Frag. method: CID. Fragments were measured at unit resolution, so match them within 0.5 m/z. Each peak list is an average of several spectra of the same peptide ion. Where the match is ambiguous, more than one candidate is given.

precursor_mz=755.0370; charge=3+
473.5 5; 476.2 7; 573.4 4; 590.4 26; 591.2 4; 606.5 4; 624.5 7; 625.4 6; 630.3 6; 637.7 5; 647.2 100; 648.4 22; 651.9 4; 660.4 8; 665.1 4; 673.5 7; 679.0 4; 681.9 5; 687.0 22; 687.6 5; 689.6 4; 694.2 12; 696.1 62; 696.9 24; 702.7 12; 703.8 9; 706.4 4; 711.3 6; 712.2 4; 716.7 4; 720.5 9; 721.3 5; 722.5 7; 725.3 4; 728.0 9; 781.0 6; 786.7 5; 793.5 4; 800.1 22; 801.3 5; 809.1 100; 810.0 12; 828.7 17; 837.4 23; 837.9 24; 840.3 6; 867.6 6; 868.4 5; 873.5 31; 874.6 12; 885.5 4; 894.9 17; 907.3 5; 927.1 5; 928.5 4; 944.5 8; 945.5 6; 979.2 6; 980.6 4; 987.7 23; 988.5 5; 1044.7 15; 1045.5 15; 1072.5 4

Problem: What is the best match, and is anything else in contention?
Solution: HPDYFTALVM(+15.99)QAIIGNWDR
Est. probability: 99%

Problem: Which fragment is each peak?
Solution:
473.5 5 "none"; 476.2 7 "y_3"; 573.4 4 "none"; 590.4 26 "y_4"; 591.2 4 "none"; 606.5 4 "none"; 624.5 7 "none"; 625.4 6 "none"; 630.3 6 "none"; 637.7 5 "none"; 647.2 100 "y_5"; 648.4 22 "none"; 651.9 4 "none"; 660.4 8 "none"; 665.1 4 "none"; 673.5 7 "none"; 679.0 4 "none"; 681.9 5 "none"; 687.0 22 "b_12-18^2"; 687.6 5 "none"; 689.6 4 "none"; 694.2 12 "none"; 696.1 62 "b_12^2"; 696.9 24 "none"; 702.7 12 "none"; 703.8 9 "none"; 706.4 4 "none"; 711.3 6 "none"; 712.2 4 "none"; 716.7 4 "none"; 720.5 9 "none"; 721.3 5 "none"; 722.5 7 "none"; 725.3 4 "none"; 728.0 9 "none"; 781.0 6 "none"; 786.7 5 "none"; 793.5 4 "none"; 800.1 22 "b_14-18^2"; 801.3 5 "none"; 809.1 100 "b_14^2"; 810.0 12 "none"; 828.7 17 "b_15-18^2"; 837.4 23 "none"; 837.9 24 "b_15^2"; 840.3 6 "none"; 867.6 6 "none"; 868.4 5 "none"; 873.5 31 "y_7"; 874.6 12 "y_7 iso1"; 885.5 4 "none"; 894.9 17 "b_16^2"; 907.3 5 "none"; 927.1 5 "none"; 928.5 4 "none"; 944.5 8 "y_8"; 945.5 6 "none"; 979.2 6 "none"; 980.6 4 "none"; 987.7 23 "b_17^2"; 988.5 5 "none"; 1044.7 15 "b_9"; 1045.5 15 "none"; 1072.5 4 "y_9"

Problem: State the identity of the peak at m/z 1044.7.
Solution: At m/z 1044.7 the ion is b_9, which denotes the first 9 residues (HPDYFTALV), charge 1+.

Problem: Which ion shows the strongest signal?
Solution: m/z 809.1: b_14^2, the first 14 residues (HPDYFTALVMQAII), charge 2+.